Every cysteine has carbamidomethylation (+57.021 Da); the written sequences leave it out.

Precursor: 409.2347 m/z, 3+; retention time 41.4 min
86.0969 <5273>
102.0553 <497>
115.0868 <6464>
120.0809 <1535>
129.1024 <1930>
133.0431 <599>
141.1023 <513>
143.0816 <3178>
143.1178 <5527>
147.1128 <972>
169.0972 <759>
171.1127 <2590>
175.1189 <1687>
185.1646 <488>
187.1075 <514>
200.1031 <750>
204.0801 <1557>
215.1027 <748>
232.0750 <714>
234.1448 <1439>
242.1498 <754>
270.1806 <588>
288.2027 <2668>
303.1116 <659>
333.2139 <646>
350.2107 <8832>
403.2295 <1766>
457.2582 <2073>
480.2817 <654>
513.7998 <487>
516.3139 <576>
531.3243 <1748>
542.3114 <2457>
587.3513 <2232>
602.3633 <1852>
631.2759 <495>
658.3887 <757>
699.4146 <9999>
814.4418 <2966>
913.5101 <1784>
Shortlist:
* AAGIVDPAKVER	99%
Modifications: none
Theoretical neutral mass: 1224.6826 Da
Precursor mass error: -0.3 ppm
Matched intensity: 78%
Backbone bonds with an ion: 9 of 11
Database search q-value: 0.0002
Protein match: Chaperonin GroEL (groL, D8DZI6)
Position in protein: 490-501
Species: Segatella baroniae
Precursor neutral mass: 1224.682 Da
Order not shown by the fragments: V10-E11
Identified fragments: 86.10 [imm(L/I)] | 102.06 [imm(E)] | 115.09 [a2] | 141.10 [int. PA-CO] | 143.08 [b2] | 143.12 [int. GI-CO] | 169.10 [int. PA] | 171.11 [int. GI] | 175.12 [y1] | 187.11 [int. VD-CO] | 200.10 [b3] | 215.10 [int. VD] | 242.15 [int. AGI] | 270.18 [int. GIV] | 350.21 [y6 2+] | 403.23 [y3] | 457.26 [y8 2+] | 513.80 [y9 2+] | 531.32 [y4] | 542.31 [y10 2+] | 602.36 [y5] | 699.41 [y6] | 814.44 [y7] | 913.51 [y8]
Likely co-fragmented peptide: CAAIDLR, 2+, precursor 409.71. Ions: 232.08 [b2] | 288.20 [y2] | 303.11 [b3] | 516.31 [y4] | 587.35 [y5] | 658.39 [y6]

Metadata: Sample organism: Segatella baroniae B14. Sample details: strain: B14; material: cells; medium: M2-B. The proteins were cleaved with trypsin. Acquisition: HCD on Q Exactive HF.